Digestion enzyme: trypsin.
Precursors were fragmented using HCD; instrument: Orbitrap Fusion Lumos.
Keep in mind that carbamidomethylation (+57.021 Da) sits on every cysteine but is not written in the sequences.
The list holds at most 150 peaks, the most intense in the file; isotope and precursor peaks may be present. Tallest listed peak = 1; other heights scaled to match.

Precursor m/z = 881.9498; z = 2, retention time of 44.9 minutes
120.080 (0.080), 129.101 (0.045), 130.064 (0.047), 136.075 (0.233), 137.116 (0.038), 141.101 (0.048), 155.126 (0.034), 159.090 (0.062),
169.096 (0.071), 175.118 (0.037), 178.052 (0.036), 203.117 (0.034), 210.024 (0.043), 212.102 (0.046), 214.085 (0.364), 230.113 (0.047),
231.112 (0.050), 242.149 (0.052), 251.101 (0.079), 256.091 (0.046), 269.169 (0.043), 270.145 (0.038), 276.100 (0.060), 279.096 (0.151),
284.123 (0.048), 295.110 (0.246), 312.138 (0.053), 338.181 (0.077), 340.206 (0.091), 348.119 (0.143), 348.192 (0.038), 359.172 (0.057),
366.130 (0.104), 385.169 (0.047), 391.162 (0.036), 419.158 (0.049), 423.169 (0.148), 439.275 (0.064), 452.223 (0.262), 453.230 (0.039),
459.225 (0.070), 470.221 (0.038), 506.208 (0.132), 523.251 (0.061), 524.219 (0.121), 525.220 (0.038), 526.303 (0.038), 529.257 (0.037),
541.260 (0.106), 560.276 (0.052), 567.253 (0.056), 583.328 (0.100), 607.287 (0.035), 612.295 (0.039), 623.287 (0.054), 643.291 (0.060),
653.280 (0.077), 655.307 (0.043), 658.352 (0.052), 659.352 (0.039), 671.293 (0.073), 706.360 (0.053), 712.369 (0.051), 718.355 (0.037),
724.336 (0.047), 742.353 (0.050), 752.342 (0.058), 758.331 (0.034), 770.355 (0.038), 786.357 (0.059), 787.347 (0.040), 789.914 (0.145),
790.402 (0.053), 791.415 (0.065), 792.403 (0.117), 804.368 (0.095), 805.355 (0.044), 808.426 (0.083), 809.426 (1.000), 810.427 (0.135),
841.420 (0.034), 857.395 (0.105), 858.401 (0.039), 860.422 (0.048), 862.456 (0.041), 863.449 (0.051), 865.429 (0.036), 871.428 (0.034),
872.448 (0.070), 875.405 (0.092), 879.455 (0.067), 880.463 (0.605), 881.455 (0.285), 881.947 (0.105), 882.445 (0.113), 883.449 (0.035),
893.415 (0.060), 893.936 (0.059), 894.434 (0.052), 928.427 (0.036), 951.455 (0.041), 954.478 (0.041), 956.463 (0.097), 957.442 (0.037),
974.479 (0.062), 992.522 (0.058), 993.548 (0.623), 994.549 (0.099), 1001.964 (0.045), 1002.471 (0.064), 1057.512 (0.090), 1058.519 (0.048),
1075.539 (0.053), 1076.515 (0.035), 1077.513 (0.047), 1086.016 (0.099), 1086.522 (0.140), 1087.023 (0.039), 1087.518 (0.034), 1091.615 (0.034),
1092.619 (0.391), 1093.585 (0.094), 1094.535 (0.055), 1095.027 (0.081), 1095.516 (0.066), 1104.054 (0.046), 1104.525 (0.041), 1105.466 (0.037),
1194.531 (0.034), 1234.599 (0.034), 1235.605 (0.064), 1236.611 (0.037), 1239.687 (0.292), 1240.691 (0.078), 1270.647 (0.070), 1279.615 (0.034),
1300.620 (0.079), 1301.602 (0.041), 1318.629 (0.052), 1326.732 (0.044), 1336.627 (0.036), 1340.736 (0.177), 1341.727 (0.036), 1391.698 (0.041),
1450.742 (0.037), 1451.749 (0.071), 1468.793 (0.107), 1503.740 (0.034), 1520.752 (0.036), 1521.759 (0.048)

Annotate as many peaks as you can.
155.126 y1, 269.169 y2, 340.206 y3, 439.275 y4, 526.303 y5, 583.328 y6, 712.369 y7, 809.426 y8, 993.548 y10, 1092.619 y11, 1239.687 y12, 1340.736 y13, 1468.793 y14, 808.426 y15++, 295.110 b2, 423.169 b3, 524.219 b4, 671.293 b5, 770.355 b6, 954.478 b8, 137.116 y1-H2O, 791.415 y8-H2O, 792.403 y8-NH3, 862.456 y9-H2O, 863.449 y9-NH3, 1451.749 y14-NH3, 231.112 b2-CH4SO, 359.172 b3-CH4SO, 506.208 b4-H2O, 607.287 b5-CH4SO, 653.280 b5-H2O, 706.360 b6-CH4SO, 752.342 b6-H2O, 865.429 b7-H2O, 643.291 a5, 881.947 precursor++, 141.101 int AP-CO, 169.096 int AP, 212.102 int QT-H2O, 230.113 int QT, 276.100 int M[Oxidation]Q, 284.123 int PEG, 348.192 int TFV, 541.260 int PEGSVA, 120.080 imm F, 525.220 b4 isotope, 810.427 y8 isotope, 882.445 precursor++ isotope, 994.549 y10 isotope, 1240.691 y12 isotope

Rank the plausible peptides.
FM[Oxidation]QTFVLAPEGSVANK[Label:13C(6)15N(2)]
Estimated confidence: 0.99

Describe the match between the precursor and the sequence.
Using the theoretical m/z of 881.9498, one obtains an error of 0.0 ppm.

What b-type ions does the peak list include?
b2, b3, b4, b5, b6 and b8.